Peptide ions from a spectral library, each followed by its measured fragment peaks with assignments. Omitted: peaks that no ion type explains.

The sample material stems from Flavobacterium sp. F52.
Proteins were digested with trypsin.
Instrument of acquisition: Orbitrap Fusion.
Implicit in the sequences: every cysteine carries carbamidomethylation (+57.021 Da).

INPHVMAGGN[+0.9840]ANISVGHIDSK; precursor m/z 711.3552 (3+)
421.722[148] "y8^2"
462.253[182] "b4"
478.264[113] "y9^2"
496.738[139] "b10^2"
532.248[147] "b11^2"
535.282[157] "y10^2"
561.313[310] "b5"
589.273[534] "b12^2"
599.312[126] "y5"
603.293[102] "y18^3"
628.317[142] "y12^2"
635.646[884] "y19^3"
645.812[122] "b13^2"
646.317[178] "b13^2 M+1"
656.332[584] "y6"
673.659[126] "y20^3"
680.323[156] "b14-H2O^2"
692.351[146] "b6"
705.348[111] "prec-H2O^3"
705.681[391] "prec-NH3^3"
720.852[109] "y15^2"
755.402[426] "y7"
763.389[98] "b7"
786.374[246] "y16^2"
835.906[211] "b17^2"
842.433[999] "y8"
904.440[89] "y18^2"
949.964[265] "b19^2"
952.967[235] "y19^2"
955.518[161] "y9"
1069.562[102] "y10"
1177.537[98] "b12"
Chance of being right: 0.90

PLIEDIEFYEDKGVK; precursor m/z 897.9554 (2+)
324.232[289] "b3"
431.300[884] "y4"
453.266[557] "b4"
568.293[721] "b5"
792.896[999] "y13^2"
810.408[621] "b7"
838.427[273] "y7"
849.429[321] "y14^2"
849.936[652] "y14^2 M+1"
888.950[273] "prec-H2O^2"
889.461[426] "prec-NH3^2"
985.491[642] "y8"
1114.527[284] "y9"
Chance of being right: 0.99

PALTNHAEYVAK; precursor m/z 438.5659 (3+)
317.668[381] "b6^2"
353.185[386] "b7^2"
406.214[263] "y11^3"
409.209[406] "y7^2"
417.706[709] "b8^2"
466.234[354] "y8^2"
480.276[665] "y4"
497.275[402] "b5"
499.237[450] "b9^2"
516.763[433] "y9^2"
591.309[354] "y5-H2O"
600.305[259] "y11-NH3^2"
608.820[263] "y11^2"
609.321[999] "y5"
680.359[966] "y6"
817.416[544] "y7"
834.410[535] "b8"
931.464[497] "y8"
997.476[453] "b9"
1032.506[247] "y9"
Chance of being right: 0.99

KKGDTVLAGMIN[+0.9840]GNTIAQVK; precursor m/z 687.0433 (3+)
374.239[56] "y3"
435.753[144] "b9^2"
445.275[153] "y4"
464.732[47] "y9-NH3^2"
492.269[47] "b10-H2O^2"
501.271[348] "b10^2"
529.794[371] "y10^2"
557.815[231] "b11^2"
558.356[88] "y5"
595.313[69] "y11^2"
615.321[120] "b12^2"
629.359[115] "b6"
659.337[67] "y13^2"
659.404[62] "y6"
659.842[70] "y13^2 M+1"
681.044[49] "prec-H2O^3"
681.374[140] "prec-NH3^3"
742.446[130] "b7"
773.442[80] "y7"
807.938[73] "b16^2"
813.477[184] "b8"
830.470[154] "y8"
870.501[343] "b9"
945.497[999] "y9"
1001.540[243] "b10"
1058.581[109] "y10"
Chance of being right: 0.99